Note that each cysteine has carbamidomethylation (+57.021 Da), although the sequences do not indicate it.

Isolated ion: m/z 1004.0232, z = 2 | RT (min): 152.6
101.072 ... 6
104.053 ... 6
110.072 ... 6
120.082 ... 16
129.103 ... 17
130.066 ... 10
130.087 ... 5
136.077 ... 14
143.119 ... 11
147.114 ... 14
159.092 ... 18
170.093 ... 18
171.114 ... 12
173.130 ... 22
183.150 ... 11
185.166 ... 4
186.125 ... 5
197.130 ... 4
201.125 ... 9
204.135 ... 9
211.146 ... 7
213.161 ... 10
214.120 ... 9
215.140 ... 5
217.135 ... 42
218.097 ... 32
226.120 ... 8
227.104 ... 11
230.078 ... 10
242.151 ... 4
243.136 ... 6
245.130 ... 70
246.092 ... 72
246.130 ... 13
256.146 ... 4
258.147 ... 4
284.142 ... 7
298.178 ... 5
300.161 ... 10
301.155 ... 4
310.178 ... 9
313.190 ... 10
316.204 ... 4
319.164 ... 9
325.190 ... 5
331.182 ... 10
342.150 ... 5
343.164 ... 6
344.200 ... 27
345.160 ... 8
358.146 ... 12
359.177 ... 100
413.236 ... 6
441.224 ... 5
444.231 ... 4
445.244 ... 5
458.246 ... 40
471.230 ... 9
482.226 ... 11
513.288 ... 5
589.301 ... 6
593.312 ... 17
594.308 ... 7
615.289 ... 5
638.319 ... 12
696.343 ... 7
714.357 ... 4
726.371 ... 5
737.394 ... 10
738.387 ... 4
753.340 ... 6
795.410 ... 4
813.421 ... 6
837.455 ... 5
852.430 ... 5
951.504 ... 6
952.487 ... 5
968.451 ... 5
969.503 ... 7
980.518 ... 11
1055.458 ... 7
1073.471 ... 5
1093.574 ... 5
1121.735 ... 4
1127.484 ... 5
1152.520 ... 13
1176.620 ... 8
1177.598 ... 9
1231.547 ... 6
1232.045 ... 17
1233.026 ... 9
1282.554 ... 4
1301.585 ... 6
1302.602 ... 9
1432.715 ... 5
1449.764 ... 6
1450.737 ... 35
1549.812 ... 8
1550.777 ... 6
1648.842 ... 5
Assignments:
- immonium M, 104.053
- y(1)-H2O, 129.103
- y(1)-NH3, 130.087
- immonium Y, 136.077
- y(1), 147.114
- y(2)-H2O, 186.125
- y(2), 204.135
- a(2), 218.097
- b(2), 246.092
- int(IGS), 258.147
- y(3)-H2O, 301.155
- y(3), 319.164
- a(3), 331.182
- b(3)-NH3, 342.150
- int(MIV), 344.200
- int(PEM), 358.146
- b(3), 359.177
- b(4)-NH3, 441.224
- b(4), 458.246
- int(PEMI), 471.230
- y(4), 482.226
- int(PEMIGS), 615.289
- y(6), 638.319
- y(7), 737.394
- y(10), 980.518
- y(14)-H2O, 1432.715
- y(14), 1450.737
- y(15), 1549.812
Plausible peptides:
- NMIVVPEMIGSVVGVYN[+0.9840]GK (confident)
Precursor mass error: +5.1 ppm
Share of listed intensity explained: 43%
From protein: Small ribosomal subunit protein uS19 (RPS15, A0A1D8PK22)
Location: 82-100
Species: Candida albicans
Neutral mass: 2006.032 Da
Residues the ladder does not order: N1-M2, P6-I9, G10-V12, G14-V15

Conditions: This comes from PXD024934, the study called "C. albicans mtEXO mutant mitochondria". The sample derives from Candida albicans. Sample details: material: isolated mitochondria; extract: FASP trypsin digest. The sample was digested using trypsin. Recorded with HCD fragmentation (instrument: LTQ Orbitrap Elite).